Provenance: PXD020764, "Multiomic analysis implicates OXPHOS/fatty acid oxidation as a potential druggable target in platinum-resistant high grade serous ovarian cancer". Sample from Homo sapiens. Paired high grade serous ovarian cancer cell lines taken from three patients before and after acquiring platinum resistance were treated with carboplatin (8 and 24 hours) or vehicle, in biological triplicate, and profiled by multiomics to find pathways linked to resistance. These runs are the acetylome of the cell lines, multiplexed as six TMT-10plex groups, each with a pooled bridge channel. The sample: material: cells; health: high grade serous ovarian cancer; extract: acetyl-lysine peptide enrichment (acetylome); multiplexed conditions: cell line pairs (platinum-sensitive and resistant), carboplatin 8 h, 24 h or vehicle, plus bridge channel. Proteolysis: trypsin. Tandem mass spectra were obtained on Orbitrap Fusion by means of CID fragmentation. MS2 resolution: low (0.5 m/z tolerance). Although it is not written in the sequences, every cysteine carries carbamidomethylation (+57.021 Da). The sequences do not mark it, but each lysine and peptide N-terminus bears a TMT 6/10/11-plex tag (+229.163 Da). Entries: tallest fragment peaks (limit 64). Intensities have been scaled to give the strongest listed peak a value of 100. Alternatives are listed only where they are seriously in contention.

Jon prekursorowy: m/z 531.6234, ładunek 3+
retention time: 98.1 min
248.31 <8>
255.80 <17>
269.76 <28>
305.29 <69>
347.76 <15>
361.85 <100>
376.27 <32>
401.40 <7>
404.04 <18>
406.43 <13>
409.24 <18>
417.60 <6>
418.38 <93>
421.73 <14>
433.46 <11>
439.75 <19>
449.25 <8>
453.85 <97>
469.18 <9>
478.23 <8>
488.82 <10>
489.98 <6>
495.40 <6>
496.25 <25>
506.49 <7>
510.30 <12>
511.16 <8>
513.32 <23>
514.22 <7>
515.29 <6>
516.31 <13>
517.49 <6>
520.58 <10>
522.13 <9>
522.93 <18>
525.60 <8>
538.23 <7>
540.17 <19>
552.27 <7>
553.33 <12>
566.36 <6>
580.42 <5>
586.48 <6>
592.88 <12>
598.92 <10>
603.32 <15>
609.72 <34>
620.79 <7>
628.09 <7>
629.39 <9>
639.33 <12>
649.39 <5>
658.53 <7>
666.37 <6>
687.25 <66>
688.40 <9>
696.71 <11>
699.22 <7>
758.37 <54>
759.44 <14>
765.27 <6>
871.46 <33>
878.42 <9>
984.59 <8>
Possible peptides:
- NGHALLAFMFSR	very high, 99%
Modified residues: only the fixed ones | Elemental formula: C70[13C]4H114N19[15N]O17S | Precursor mass error: -0.8 ppm | Intensity explained: 55% | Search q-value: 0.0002 | Precursor neutral mass: 1591.848 Da
Fragment matches:
248.31 <8> n/a
255.80 <17> n/a
269.76 <28> b3^2
305.29 <69> b4^2
347.76 <15> n/a
361.85 <100> b5^2
376.27 <32> n/a
401.40 <7> n/a
404.04 <18> n/a
406.43 <13> n/a
409.24 <18> y3
417.60 <6> n/a
418.38 <93> b6^2
421.73 <14> n/a
433.46 <11> n/a
439.75 <19> n/a
449.25 <8> n/a
453.85 <97> b7^2
469.18 <9> n/a
478.23 <8> n/a
488.82 <10> n/a
489.98 <6> n/a
495.40 <6> n/a
496.25 <25> n/a
506.49 <7> n/a
510.30 <12> a3
511.16 <8> n/a
513.32 <23> n/a
514.22 <7> n/a
515.29 <6> n/a
516.31 <13> n/a
517.49 <6> n/a
520.58 <10> n/a
522.13 <9> n/a
522.93 <18> n/a
525.60 <8> n/a
538.23 <7> b3
540.17 <19> y4
552.27 <7> n/a
553.33 <12> n/a
566.36 <6> n/a
580.42 <5> n/a
586.48 <6> n/a
592.88 <12> b9^2
598.92 <10> n/a
603.32 <15> n/a
609.72 <34> n/a
620.79 <7> n/a
628.09 <7> n/a
629.39 <9> n/a
639.33 <12> n/a
649.39 <5> n/a
658.53 <7> n/a
666.37 <6> b10^2
687.25 <66> y5
688.40 <9> y5 M+1
696.71 <11> n/a
699.22 <7> n/a
758.37 <54> y6
759.44 <14> y6 M+1
765.27 <6> n/a
871.46 <33> y7
878.42 <9> n/a
984.59 <8> y8